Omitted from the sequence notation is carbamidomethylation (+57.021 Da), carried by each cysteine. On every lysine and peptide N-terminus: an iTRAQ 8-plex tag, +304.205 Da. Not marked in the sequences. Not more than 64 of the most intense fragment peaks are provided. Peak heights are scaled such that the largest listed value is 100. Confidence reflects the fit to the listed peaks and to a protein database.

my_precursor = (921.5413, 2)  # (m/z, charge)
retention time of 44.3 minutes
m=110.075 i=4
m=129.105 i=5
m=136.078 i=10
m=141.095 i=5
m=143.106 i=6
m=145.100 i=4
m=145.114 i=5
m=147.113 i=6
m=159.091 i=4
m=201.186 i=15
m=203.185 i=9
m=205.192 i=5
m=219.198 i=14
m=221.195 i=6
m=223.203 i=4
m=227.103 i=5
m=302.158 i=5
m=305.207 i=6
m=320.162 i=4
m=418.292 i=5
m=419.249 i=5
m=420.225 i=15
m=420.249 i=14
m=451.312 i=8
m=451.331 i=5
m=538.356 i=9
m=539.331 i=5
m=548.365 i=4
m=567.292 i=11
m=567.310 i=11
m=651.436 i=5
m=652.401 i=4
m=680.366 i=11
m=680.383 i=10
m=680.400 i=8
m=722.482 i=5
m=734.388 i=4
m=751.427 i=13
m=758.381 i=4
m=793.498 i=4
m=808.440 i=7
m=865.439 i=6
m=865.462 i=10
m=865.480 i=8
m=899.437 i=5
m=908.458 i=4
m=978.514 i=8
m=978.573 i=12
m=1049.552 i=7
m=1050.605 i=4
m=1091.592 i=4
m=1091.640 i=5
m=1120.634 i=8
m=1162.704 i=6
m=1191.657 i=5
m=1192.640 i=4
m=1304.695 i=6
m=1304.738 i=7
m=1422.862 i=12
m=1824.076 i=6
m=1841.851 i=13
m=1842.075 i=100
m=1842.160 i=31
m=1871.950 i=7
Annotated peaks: y1 = 451.312, y2 = 538.356, b2 = 567.310, y3 = 651.436, a3 = 652.401, b3 = 680.400, y4 = 722.482, b4 = 751.427, y5 = 793.498, b5 = 808.440, b6 = 865.480, b7 = 978.573, b9 = 1120.634, y10 = 1162.704, b10 = 1191.657, b11 = 1304.738, y12 = 1422.862
Suggested sequence: DFLAGGIAAAISK (99%)
Mods: only the fixed ones
Elemental formula: C70[13C]14H140N20[15N]2O23
Calculated monoisotopic mass: 1841.0872 Da
Bond coverage: 12 of 12
Neutral mass: 1841.068 Da
Stretches of unproven order: none

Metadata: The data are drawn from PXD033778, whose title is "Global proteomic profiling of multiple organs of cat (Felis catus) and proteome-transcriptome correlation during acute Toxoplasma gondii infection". The analysed material came from Felis catus. Conditions of this sample: time: 7 days post-infection. Cleaved with trypsin. MS/MS acquired on TripleTOF 5600.